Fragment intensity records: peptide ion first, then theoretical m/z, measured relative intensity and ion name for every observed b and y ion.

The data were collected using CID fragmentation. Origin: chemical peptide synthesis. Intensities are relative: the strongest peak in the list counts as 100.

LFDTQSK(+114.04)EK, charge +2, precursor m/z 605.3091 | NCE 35
261.160	22	b2+
276.155	5	y2+
376.187	18	b3+
417.719	13	y6++
475.233	21	y7++
477.234	12	b4+
518.293	12	y3+
532.256	10	b8++
548.767	63	y8++
692.325	3	b6+
733.384	24	y5+
834.432	35	y6+
934.463	7	b7+
949.458	100	y7+
1063.505	10	b8+
1096.527	4	y8+

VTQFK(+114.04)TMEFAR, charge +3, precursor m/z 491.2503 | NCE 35
175.119	4	y1+
201.123	16	b2+
246.156	4	y2+
261.637	4	y4++
327.157	11	y5++
329.182	5	b3+
359.698	10	b5++
377.681	20	y6++
393.224	42	y3+
410.222	10	b6++
475.742	45	b7++
476.250	33	b4+
498.750	10	y7++
522.267	100	y4+
540.263	12	b8++
572.284	41	y8++
613.797	5	b9++
636.314	73	y9++
649.316	3	b10++
653.308	27	y5+
686.838	37	y10++
718.388	13	b5+
754.355	22	y6+
819.436	6	b6+
1079.519	1	b8+

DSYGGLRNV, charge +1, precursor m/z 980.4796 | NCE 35
749.358	8	b7+
778.421	2	y7+
863.401	4	b8+
865.453	100	y8+